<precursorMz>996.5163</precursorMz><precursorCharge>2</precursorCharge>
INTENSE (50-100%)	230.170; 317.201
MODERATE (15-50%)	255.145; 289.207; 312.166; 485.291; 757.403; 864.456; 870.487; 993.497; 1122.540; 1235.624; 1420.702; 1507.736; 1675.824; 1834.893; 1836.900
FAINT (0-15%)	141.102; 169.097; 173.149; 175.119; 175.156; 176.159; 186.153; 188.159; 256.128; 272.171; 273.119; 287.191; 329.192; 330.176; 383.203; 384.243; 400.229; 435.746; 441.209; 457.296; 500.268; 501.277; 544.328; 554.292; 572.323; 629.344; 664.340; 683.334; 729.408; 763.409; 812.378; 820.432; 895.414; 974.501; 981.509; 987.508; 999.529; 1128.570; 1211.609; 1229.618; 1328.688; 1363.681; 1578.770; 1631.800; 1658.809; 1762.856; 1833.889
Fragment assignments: 141.10 [internal PA-CO], 169.10 [internal PA], 175.12 [y1], 230.17 [intact tag], 255.15 [y2-NH3], 256.13 [internal PAS], 272.17 [y2], 273.12 [internal SGQ], 289.21 [a1], 312.17 [y3-NH3], 317.20 [b1], 329.19 [y3], 383.20 [y4-NH3], 400.23 [y4], 441.21 [internal PASGQ], 457.30 [a3], 485.29 [b3], 501.28 [y5], 544.33 [a4], 554.29 [internal PASGQI], 572.32 [b4], 629.34 [b5], 664.34 [y6], 729.41 [a6], 757.40 [b6], 763.41 [y7], 864.46 [y8], 870.49 [b7], 981.51 [b8-H2O], 987.51 [p-H2O^2], 993.50 [y9], 999.53 [b8], 1122.54 [y10], 1128.57 [b9], 1211.61 [b10-H2O], 1229.62 [b10], 1235.62 [y11], 1328.69 [b11], 1363.68 [y12], 1420.70 [y13], 1507.74 [y14], 1578.77 [y15], 1658.81 [y16-NH3], 1675.82 [y16]
Possible peptides:
* [TMT6plex]-SPASGQIEETVYTAGPR (99%)
Modifications: a TMT 6/10/11-plex tag on the N-terminus; Precursor mass error: +0.9 ppm; Explained intensity: 82%; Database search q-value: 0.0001; Residues the ladder does not order: none

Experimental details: Organism of origin: Drosophila melanogaster. Sample details: run type: fraction series; strain: w1118; material: thorax (skeletal muscle), male; mixed conditions: age 1 week and 8 weeks; fraction: 6. Digest: trypsin. Mass spectrometer Orbitrap Fusion, fragmentation HCD.